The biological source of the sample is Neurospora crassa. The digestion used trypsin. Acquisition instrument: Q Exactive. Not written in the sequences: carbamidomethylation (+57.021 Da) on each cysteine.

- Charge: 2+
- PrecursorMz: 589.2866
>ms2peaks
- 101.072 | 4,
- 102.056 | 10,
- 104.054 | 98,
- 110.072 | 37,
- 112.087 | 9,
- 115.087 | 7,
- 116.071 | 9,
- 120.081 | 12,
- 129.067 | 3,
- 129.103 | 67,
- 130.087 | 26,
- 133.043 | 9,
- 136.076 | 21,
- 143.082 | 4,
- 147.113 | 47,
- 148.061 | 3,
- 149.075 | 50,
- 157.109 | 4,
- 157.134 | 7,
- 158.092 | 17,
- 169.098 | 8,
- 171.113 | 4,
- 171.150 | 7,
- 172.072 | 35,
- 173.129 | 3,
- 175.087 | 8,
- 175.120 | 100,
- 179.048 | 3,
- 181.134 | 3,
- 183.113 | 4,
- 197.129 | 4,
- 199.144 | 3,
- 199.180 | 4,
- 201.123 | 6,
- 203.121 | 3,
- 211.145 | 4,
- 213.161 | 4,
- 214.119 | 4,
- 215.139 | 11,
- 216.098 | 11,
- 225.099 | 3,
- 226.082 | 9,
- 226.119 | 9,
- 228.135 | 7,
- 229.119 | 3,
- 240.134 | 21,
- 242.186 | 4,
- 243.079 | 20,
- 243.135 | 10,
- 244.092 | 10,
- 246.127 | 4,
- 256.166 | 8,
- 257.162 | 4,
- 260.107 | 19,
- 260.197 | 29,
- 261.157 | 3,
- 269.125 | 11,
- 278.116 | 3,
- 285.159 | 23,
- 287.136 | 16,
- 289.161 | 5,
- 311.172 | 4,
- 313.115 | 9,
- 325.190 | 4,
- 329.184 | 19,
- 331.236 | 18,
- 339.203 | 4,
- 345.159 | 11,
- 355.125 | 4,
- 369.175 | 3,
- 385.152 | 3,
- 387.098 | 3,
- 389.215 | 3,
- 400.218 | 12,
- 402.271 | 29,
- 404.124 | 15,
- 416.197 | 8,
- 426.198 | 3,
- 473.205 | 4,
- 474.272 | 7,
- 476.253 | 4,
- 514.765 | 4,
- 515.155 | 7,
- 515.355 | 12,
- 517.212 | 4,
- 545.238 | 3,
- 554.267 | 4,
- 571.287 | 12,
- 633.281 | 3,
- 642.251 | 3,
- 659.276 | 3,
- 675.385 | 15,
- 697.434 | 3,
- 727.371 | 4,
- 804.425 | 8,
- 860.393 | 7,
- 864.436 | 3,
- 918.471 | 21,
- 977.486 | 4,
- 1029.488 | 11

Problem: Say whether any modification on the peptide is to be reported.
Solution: No.

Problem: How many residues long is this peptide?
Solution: It contains 10 residues.

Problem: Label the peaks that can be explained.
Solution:
* 147.113 = y1 +K
* 260.197 = y2 +L
* 331.236 = y3 +A
* 402.271 = y4 +A
* 515.355 = y5 +I
* 675.385 = y6 +C
* 804.425 = y7 +E
* 918.471 = y8 +N
* 260.107 = b2 +MQ
* 129.103 = y1-H2O
* 130.087 = y1-NH3
* 242.186 = y2-H2O
* 514.765 = y9-H2O++
* 243.079 = b2-NH3
* 256.166 = internal IAA
* 345.159 = internal CIA
* 404.124 = internal NEC
* 416.197 = internal CIAA
* 101.072 = immonium Q
* 102.056 = immonium E
* 104.054 = immonium M
* 133.043 = immonium C(cam)

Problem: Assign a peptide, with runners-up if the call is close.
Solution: MQNECIAALK
Posterior probability: 99%